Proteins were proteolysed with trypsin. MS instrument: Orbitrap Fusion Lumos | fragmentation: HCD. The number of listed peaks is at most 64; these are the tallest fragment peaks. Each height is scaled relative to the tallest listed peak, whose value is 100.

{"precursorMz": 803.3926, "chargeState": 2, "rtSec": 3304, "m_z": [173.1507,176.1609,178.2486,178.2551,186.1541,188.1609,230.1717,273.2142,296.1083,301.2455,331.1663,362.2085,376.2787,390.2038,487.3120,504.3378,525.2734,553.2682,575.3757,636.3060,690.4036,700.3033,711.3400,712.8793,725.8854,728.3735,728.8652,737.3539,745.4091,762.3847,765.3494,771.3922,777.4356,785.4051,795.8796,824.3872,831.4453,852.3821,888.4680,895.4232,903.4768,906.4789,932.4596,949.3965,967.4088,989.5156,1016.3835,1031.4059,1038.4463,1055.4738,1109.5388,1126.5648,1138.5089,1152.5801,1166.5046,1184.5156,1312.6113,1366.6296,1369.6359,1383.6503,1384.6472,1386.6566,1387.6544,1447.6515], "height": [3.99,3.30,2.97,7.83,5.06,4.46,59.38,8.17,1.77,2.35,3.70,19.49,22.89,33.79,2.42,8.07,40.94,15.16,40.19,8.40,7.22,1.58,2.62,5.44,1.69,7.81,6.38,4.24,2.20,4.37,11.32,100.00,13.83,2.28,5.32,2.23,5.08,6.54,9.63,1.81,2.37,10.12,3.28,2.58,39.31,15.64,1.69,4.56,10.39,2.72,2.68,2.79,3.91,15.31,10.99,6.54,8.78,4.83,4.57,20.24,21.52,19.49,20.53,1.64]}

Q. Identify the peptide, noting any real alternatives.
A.
- [+229.1629]-C[+57.0215]YM[+15.9949]ESDAQK[+229.1629] - confident

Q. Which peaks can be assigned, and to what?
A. precursor-CH4SO(2+) at 771.3922, tag ion at 230.1717, a2 at 525.2734, y3 at 575.3757, b6-CH4SO at 967.4088, b1 at 390.2038, y1 at 376.2787, a1 at 362.2085, y7-CH4SO at 989.5156, y8-CH4SO at 1152.5801, b2 at 553.2682, y5 at 777.4356, b4-CH4SO at 765.3494, b8-CH4SO at 1166.5046, b7-CH4SO at 1038.4463, y6 at 906.4789, y6-H2O at 888.4680, b3-CH4SO at 636.3060, y2 at 504.3378, y4 at 690.4036, b5-CH4SO at 852.3821, b6 at 1031.4059, y2-NH3 at 487.3120, b3 at 700.3033

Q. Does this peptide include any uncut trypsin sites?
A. Zero.

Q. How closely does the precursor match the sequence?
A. m/z calculated: 803.3863. Resulting error: +7.9 ppm.

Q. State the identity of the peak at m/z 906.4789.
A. Assignment for m/z 906.4789: y6, i.e. the last 6 residues (ESDAQK), charge 1+.

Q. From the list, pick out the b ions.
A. b1, b2, b3 and b6.